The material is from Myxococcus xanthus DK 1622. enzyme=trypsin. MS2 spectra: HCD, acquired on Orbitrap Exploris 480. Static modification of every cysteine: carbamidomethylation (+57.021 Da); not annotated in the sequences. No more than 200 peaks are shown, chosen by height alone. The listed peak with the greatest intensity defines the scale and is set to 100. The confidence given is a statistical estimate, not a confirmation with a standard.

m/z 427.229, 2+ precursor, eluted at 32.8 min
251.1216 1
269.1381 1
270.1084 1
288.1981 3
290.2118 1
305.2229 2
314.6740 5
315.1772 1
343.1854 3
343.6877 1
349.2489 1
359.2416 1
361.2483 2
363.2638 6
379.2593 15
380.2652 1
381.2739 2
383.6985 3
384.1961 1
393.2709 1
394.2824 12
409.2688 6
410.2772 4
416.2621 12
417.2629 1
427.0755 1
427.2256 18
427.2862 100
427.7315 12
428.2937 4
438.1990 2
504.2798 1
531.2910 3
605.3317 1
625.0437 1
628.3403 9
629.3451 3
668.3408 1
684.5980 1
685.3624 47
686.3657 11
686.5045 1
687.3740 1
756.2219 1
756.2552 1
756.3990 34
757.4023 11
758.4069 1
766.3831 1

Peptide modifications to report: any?
None to report.

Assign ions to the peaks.
359.2416  y(3)
416.2621  y(4)
531.2910  y(5)
628.3403  y(6)
314.6740  y(6)^2
685.3624  y(7)
343.1854  y(7)^2
756.3990  y(8)
438.1990  b(5)
668.3408  y(7)-NH3
270.1084  int(GPD)
315.1772  y(6)^2 M+1
343.6877  y(7)^2 M+1
417.2629  y(4) M+1
629.3451  y(6) M+1
686.3657  y(7) M+1
687.3740  y(7) M+2
757.4023  y(8) M+1
758.4069  y(8) M+2

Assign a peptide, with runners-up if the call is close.
PAGPDGALR
Chance of being right: 99%

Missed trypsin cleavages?
None present.

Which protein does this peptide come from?
exoribonuclease II (MXAN_0024, Q1DGB6), residues 203 to 211.

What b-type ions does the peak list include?
b5.